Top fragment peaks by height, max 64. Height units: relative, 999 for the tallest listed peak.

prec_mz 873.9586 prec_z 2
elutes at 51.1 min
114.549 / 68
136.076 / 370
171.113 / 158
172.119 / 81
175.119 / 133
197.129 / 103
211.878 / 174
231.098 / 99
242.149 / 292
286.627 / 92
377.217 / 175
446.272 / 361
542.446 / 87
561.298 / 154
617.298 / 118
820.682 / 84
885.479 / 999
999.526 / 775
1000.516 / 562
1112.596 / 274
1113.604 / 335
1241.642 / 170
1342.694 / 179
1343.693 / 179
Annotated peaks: {"136.076": "immonium Y", "171.113": "b(2)", "175.119": "y(1)", "231.098": "internal-TE", "242.149": "b(3)", "446.272": "y(4)", "561.298": "y(5)", "617.298": "b(6)-H2O", "885.479": "y(8)", "999.526": "y(9)", "1112.596": "y(10)", "1113.604": "y(10) 13C", "1241.642": "y(11)", "1342.694": "y(12)", "1343.693": "y(12) 13C"}
Interpretation: LGAYTEINPQVDTGIR, 0.99
Monoisotopic mass: 1745.8948 Da; Backbone bonds with an ion: 10 of 15; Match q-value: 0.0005; Observed mass: 1745.903 Da

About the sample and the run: Proteins were digested with trypsin.